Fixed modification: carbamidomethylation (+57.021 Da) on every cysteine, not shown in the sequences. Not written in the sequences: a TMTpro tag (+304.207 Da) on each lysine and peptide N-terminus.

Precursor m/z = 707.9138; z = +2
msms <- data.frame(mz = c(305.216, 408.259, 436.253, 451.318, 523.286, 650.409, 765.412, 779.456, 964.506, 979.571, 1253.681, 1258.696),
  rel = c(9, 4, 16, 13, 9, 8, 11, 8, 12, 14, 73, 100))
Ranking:
1. MSLEQAK - 99%
PTMs: only the fixed ones; Formula: C49[13C]14H109N11[15N]4O18S; Precursor mass error: -1.2 ppm; Backbone bonds with an ion: 5 of 6; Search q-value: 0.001; Protein match: mRNA cap guanine-N(7) methyltransferase (RNMT, O43148); Residues: 13-19; Measured neutral mass: 1413.813 Da; Residues whose order the peaks leave open: Q5-A6
Ion assignments: 408.26 a1; 436.25 b1; 451.32 y1; 523.29 b2; 650.41 y3; 765.41 b4; 779.46 y4; 964.51 b6; 979.57 y6

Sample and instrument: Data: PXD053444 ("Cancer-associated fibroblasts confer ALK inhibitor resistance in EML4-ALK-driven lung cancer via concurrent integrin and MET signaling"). The sample material stems from Homo sapiens. Urea lysis, reduction/alkylation, Lys-C digestion, TMTpro 16-plex labelling, pooling, high-pH reversed-phase fractionation into 24 concatenated fractions; nanoLC C18 120-min gradient, Q Exactive HF-X, top-20 DDA. Sample details: run type: fraction series; extract: whole proteome (no phospho-enrichment); tmt channels: vehicle (DMSO) or ALK inhibitor (AL1), monoculture or coculture with fibroblasts, 4 replicates each; fraction: 17.